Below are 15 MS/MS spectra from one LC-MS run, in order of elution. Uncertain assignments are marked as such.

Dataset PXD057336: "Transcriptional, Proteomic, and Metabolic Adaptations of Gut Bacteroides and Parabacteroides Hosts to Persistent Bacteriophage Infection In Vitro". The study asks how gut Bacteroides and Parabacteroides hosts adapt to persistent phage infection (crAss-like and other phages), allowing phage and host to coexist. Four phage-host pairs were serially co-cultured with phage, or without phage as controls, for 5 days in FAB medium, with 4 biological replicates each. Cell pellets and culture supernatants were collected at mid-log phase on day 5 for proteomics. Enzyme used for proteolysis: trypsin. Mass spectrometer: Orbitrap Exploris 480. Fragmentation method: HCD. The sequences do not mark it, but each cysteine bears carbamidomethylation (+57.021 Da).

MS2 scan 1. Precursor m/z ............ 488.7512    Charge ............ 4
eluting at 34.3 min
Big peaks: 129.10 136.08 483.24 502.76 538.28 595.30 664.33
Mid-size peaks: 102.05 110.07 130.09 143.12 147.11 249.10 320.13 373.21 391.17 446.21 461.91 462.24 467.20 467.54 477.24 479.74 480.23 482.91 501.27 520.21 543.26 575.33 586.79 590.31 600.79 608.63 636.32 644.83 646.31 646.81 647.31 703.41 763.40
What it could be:
  AATYRTVGAGEDWEGLKK | 60%
Ion assignments:
mz,ion
147.11,y1
502.76,y8++
595.30,y11++
644.83,y12++
664.33,b6
763.40,b7
129.10,y1-H2O
130.09,y1-NH3
586.79,y11-NH3++
636.32,y12-NH3++
647.31,b6-NH3
102.05,immonium E
136.08,immonium Y

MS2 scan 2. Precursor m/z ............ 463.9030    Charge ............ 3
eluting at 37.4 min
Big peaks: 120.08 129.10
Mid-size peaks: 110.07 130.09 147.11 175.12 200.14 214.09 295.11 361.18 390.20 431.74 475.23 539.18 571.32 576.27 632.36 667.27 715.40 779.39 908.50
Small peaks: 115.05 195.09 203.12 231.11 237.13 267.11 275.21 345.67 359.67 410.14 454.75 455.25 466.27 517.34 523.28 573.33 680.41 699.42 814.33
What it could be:
  GGTEHPMTLYKR | 90%
Mods: none
Order not shown by the fragments: T3-E4, P6-M7, T8-L9, Y10-K11
Ion assignments:
mz,ion
175.12,y1
466.27,y3
680.41,y5
908.50,y7
454.75,y7++
523.28,y8++
115.05,b2
110.07,immonium H
Probable co-eluting peptide: FM[Oxidation]DEIKK/2 at m/z 463.74, with y1 147.11, y2 275.21, b2 295.11, b3 410.14, b4 539.18, y5 632.36, y6 779.39

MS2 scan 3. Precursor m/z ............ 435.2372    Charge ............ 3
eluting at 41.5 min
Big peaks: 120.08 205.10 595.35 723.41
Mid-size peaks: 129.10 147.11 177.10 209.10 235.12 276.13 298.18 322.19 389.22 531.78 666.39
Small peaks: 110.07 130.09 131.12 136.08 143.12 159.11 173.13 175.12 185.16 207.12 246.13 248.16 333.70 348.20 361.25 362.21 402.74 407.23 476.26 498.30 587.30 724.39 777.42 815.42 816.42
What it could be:
  LQGLDPNKQYK | 90%
Mods: none
Order not shown by the fragments: L1-Q2, G3-D5, P6-Y10
Ion assignments:
mz,ion
147.11,y1
777.42,y6
389.22,y6++
531.78,y9++
129.10,y1-H2O
130.09,y1-NH3
587.30,y10-NH3++
136.08,immonium Y
Probable co-eluting peptide: FGAPHITK/2 at m/z 435.74, with b2 205.10, y2 248.16, b3 276.13, y3 361.25, y4 498.30, y5 595.35, y6 666.39, y7 723.41

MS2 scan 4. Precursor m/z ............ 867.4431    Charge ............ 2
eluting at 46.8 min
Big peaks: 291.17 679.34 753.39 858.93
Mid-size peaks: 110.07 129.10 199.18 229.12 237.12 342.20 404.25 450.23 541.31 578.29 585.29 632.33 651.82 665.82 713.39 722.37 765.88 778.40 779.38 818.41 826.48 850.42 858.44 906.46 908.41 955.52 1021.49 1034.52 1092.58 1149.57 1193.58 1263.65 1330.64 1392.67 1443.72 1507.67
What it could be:
  VELENGHEITAHISGK | 99%
Mods: none
Order not shown by the fragments: V1-E2, T10-A11, G15-K16
Ion assignments:
mz,ion
291.17,y3
404.25,y4
541.31,y5
713.39,y7
826.48,y8
955.52,y9
1092.58,y10
1263.65,y12
632.33,y12++
753.39,y14++
229.12,b2
342.20,b3
585.29,b5
908.41,b8
1021.49,b9
1193.58,b11
1330.64,b12
665.82,b12++
1443.72,b13
722.37,b13++
765.88,b14++
129.10,y1-H2O
858.44,prec-H2O++
858.93,prec-NH3++
110.07,immonium H

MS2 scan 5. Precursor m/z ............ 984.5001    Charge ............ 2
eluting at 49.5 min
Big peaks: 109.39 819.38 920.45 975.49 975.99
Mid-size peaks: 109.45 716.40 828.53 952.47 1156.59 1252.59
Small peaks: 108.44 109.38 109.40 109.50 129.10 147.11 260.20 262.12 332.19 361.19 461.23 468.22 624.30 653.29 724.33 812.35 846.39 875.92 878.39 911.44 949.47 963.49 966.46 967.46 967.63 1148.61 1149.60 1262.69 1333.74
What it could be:
  [Gln->pyro-Glu]-QRAENLSQNIDRNDLAK | 90%
Mods: cyclisation to pyroglutamate on the N-terminus
Order not shown by the fragments: Q1-E4, N5-D11, R12-D14
Ion assignments:
mz,ion
147.11,y1
716.40,y6
468.22,b4
1252.59,b11
819.38,b14++
875.92,b15++
911.44,b16++
129.10,y1-H2O
975.49,prec-H2O++
975.99,prec-NH3++

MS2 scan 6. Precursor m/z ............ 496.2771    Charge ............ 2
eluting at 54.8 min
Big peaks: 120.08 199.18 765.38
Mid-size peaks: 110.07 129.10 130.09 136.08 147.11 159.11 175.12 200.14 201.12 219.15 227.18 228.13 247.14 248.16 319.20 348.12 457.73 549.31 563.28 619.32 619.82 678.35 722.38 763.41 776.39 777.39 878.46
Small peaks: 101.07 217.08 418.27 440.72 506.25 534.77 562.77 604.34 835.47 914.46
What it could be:
  LLSEMVATK | 99%
Mods: none
Order not shown by the fragments: none
Ion assignments:
mz,ion
147.11,y1
248.16,y2
319.20,y3
418.27,y4
549.31,y5
678.35,y6
765.38,y7
878.46,y8
227.18,b2
129.10,y1-H2O
130.09,y1-NH3
201.12,y4-NH3++
199.18,a2
348.12,SEM internal

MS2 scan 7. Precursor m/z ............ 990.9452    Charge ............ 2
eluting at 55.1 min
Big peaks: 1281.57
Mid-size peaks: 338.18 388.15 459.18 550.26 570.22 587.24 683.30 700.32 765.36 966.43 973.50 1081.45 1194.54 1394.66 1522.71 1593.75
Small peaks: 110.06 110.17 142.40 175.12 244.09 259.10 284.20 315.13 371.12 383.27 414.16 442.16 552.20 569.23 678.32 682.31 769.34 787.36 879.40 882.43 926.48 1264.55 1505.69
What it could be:
  SGNEAQISIDSNSQPDYR | 99%
Mods: none
Order not shown by the fragments: S1-N3, P15-D16
Ion assignments:
mz,ion
175.12,y1
338.18,y2
550.26,y4
678.32,y5
765.36,y6
879.40,y7
966.43,y8
1081.45,y9
1194.54,y10
1281.57,y11
1394.66,y12
1522.71,y13
1593.75,y14
259.10,b3
388.15,b4
459.18,b5
587.24,b6
700.32,b7
787.36,b8
1264.55,y11-NH3
1505.69,y13-NH3
371.12,b4-NH3
442.16,b5-NH3
569.23,b6-H2O
570.22,b6-NH3
682.31,b7-H2O
683.30,b7-NH3
769.34,b8-H2O
882.43,b9-H2O
244.09,NE internal
315.13,NEA internal

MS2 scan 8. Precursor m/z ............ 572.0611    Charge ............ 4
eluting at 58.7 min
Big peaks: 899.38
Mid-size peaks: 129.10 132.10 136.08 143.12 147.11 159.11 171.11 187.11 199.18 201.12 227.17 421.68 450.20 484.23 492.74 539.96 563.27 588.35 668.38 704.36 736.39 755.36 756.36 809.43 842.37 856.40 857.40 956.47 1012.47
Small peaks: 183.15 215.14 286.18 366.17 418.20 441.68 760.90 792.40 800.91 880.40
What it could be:
  IIAQGNAPLNDDGTFIRDKVK | 90%
Mods: none
Order not shown by the fragments: A3-A7, N10-D18, K19-V20
Ion assignments:
mz,ion
147.11,y1
704.36,y12++
760.90,y13++
809.43,y14++
539.96,y14+++
227.17,b2
668.38,b7
956.47,b18++
129.10,y1-H2O
800.91,y14-NH3++
199.18,a2

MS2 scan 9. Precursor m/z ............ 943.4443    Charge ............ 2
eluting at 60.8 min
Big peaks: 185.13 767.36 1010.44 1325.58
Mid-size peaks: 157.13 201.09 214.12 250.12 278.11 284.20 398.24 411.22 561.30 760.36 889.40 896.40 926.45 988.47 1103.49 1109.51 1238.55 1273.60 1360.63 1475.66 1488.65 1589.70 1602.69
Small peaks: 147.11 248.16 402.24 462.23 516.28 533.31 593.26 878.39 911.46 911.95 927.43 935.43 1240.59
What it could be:
  ALVNYSEVNEPSGDYTK | 99%
Mods: none
Order not shown by the fragments: A1-L2, P11-G13
Ion assignments:
mz,ion
147.11,y1
248.16,y2
411.22,y3
767.36,y7
896.40,y8
1010.44,y9
1109.51,y10
1238.55,y11
1325.58,y12
1488.65,y13
1602.69,y14
185.13,b2
284.20,b3
398.24,b4
561.30,b5
1360.63,b13
1475.66,b14
878.39,y8-H2O
760.36,b7-NH3
157.13,a2
533.31,a5
214.12,VN internal
250.12,NY-CO internal
278.11,NY internal

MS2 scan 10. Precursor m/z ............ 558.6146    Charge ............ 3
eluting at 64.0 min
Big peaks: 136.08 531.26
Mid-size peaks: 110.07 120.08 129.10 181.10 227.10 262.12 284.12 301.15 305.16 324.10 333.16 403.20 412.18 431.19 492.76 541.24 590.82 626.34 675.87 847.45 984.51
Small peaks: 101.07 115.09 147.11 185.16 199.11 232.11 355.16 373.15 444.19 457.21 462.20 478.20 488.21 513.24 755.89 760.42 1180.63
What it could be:
  YCVAPVHSLEEITR | 99%
Mods: only the fixed ones
Order not shown by the fragments: P5-V6, L9-R14
Ion assignments:
mz,ion
760.42,y6
847.45,y7
984.51,y8
492.76,y8++
1180.63,y10
590.82,y10++
626.34,y11++
675.87,y12++
755.89,y13++
324.10,b2
110.07,immonium H
136.08,immonium Y

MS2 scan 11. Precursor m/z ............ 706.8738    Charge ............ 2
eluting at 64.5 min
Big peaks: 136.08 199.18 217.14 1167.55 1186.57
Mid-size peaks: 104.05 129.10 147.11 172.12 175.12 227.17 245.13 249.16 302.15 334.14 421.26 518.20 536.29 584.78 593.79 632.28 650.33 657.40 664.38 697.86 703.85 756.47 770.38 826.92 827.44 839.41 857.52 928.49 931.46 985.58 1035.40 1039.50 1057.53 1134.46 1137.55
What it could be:
  LLEETYKDFVR | 99%
Mods: none
Order not shown by the fragments: F9-V10
Ion assignments:
mz,ion
175.12,y1
421.26,y3
536.29,y4
664.38,y5
827.44,y6
928.49,y7
1057.53,y8
1186.57,y9
593.79,y9++
650.33,y10++
227.17,b2
584.78,y9-H2O++
199.18,a2
136.08,immonium Y
Probable co-eluting peptide: RCESVCNEVQTVGALGAIR/3 at m/z 707.02, with b5 632.28, y7 657.40, y8 756.47, y9 857.52, y10 985.58, b8 1035.40, b9 1134.46

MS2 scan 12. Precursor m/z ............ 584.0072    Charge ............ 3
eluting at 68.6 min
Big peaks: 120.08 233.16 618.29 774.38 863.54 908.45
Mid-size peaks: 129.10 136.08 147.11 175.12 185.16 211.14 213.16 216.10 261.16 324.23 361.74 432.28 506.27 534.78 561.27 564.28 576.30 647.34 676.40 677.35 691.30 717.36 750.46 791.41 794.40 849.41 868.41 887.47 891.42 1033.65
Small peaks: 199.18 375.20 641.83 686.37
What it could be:
  VNGRIPILLGVGGNNTR | 90%
Mods: none
Order not shown by the fragments: V1-I7, G13-T16
Ion assignments:
mz,ion
175.12,y1
561.27,y5
618.29,y6
717.36,y7
774.38,y8
887.47,y9
750.46,b7
863.54,b8
432.28,b8++
1033.65,b10
324.23,IPI internal
Probable co-eluting peptide: FINFADVQSK/2 at m/z 584.80, with y1 147.11, b2 261.16, b3 375.20, y5 576.30, y6 647.34, y7 794.40, y8 908.45

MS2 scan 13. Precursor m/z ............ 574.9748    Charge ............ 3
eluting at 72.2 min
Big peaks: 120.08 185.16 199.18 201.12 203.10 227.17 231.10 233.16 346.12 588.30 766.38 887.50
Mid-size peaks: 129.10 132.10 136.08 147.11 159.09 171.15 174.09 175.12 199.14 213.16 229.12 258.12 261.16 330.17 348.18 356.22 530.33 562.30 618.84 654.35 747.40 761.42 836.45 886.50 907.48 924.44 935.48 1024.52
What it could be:
  NSPLYQIAGDEFIKK | 90%
Mods: none
Order not shown by the fragments: N1-S2, P3-I7, G9-K14
Ion assignments:
mz,ion
147.11,y1
836.45,y7
907.48,y8
761.42,y13++
129.10,y1-H2O
174.09,a2
120.08,immonium F
136.08,immonium Y

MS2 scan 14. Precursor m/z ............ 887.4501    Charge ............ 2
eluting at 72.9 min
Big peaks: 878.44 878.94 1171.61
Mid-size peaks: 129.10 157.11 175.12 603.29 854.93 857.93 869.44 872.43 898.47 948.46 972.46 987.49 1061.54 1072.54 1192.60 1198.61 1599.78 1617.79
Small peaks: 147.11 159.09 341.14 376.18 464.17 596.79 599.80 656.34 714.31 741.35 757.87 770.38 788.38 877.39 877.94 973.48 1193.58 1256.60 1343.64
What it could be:
  RPAYDSPSLPITWDR | 90%
Mods: none
Order not shown by the fragments: P2-D5, S6-L9, P10-D14
Ion assignments:
mz,ion
175.12,y1
1171.61,y10
1617.79,y14
603.29,b5
987.49,b9
1599.78,b14
157.11,y1-H2O
770.38,y6-NH3
878.44,prec-H2O++
878.94,prec-NH3++
159.09,immonium W

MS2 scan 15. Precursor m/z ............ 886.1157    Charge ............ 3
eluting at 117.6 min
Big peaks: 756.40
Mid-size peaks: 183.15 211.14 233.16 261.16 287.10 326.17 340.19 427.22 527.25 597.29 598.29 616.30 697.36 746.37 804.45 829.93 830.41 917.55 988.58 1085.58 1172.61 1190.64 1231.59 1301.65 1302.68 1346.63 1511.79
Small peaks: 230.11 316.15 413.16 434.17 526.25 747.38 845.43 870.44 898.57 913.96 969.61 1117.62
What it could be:
  DGNFPTVVSPNPENAEALSMAIALAK | 90%
Mods: none
Order not shown by the fragments: D1-N3, P5-V8, P10-E13, N14-A15, S19-K26
Ion assignments:
mz,ion
804.45,y8
917.55,y9
988.58,y10
1117.62,y11
1302.68,y13
870.44,y17++
913.96,y18++
287.10,b3
434.17,b4
830.41,b8
1511.79,y15-NH3
756.40,y15-NH3++